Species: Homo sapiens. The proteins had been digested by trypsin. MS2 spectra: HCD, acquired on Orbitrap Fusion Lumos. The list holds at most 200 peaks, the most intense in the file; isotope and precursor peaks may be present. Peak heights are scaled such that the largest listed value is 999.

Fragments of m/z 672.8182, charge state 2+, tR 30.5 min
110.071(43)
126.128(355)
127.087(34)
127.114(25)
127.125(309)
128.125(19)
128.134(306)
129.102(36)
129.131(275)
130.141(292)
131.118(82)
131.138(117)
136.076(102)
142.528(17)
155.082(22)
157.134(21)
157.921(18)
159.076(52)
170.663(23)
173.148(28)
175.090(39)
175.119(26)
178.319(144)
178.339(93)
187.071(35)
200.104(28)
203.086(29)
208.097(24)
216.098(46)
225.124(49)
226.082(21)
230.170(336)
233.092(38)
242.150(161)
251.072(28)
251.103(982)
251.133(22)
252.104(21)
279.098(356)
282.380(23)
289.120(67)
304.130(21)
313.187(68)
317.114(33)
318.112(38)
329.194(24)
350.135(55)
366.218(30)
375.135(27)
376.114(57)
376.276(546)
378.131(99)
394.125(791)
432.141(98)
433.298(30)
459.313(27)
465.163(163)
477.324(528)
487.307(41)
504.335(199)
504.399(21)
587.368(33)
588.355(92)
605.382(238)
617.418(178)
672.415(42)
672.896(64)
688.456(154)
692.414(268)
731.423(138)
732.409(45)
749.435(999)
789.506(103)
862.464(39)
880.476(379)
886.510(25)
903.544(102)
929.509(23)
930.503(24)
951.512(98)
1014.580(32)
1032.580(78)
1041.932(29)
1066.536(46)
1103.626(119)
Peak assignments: 749.435 y5; 251.103 a2; 394.125 b3; 376.276 y1; 477.324 y2; 880.476 y6; 279.098 b2; 126.128 reporter; 230.170 cleaved tag; 127.125 reporter; 128.134 reporter; 130.141 reporter; 129.131 reporter; 692.414 y4; 605.382 y3; 465.163 b4; 731.423 y5-H2O; 131.138 reporter; 136.076 immonium Y; 951.512 y7; 588.355 y3-NH3; 376.114 b3-H2O; 350.135 int YDA; 159.076 int DA-CO; 1066.536 y8; 216.098 int SQ; 732.409 y5-NH3; 862.464 y6-H2O; 175.090 int AM-CO; 318.112 int DAM; 187.071 int DA; 587.368 y3-H2O; 366.218 y5-H2O++; 203.086 int AM; 459.313 y2-H2O; 375.135 int DAMG; 252.104 a2 isotope; 128.125 reporter
First choice: DYDAMGSQTK(tmt) (confidence 99%)
Elemental formula: C53[13C]4H90N13[15N]O21S
Error: -0.9 ppm
Explained intensity: 76%